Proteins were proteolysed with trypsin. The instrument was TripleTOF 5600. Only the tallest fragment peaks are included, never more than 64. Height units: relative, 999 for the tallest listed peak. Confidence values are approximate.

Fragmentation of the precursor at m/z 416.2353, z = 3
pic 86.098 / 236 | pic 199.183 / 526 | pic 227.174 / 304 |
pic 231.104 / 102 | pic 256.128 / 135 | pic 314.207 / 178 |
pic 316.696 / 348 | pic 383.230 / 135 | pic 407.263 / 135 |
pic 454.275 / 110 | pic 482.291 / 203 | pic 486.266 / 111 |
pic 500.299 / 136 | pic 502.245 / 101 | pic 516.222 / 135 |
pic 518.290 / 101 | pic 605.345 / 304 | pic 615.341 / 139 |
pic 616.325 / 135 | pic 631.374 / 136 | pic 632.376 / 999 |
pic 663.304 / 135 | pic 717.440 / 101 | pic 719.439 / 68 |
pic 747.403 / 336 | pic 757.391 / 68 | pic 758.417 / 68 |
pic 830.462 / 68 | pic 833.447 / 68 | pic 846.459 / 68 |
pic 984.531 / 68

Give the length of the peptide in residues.
It contains 11 residues.

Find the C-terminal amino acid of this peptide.
Lysine, symbol K.

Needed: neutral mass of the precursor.
Subtract 1.00728 from the m/z and multiply the result by 3: 1245.684 Da.

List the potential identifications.
LISSVDPQFLK
ID confidence: almost certain

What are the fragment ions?
- 407.26: y3
- 632.38: y5
- 316.70: y5^2
- 747.40: y6
- 846.46: y7
- 227.17: b2
- 314.21: b3
- 500.30: b5
- 615.34: b6
- 518.29: y4-NH3
- 383.23: b4-H2O
- 482.29: b5-H2O
- 199.18: a2
- 86.10: L/I immonium

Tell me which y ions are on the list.
y3, y5, y6 and y7.

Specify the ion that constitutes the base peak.
The ion y5 gives the peak at m/z 632.376; it corresponds to the last 5 residues (PQFLK), charge 1+.

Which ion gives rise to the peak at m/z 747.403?
m/z 747.403 is assigned as y6, that is, the last 6 residues (DPQFLK), charge 1+.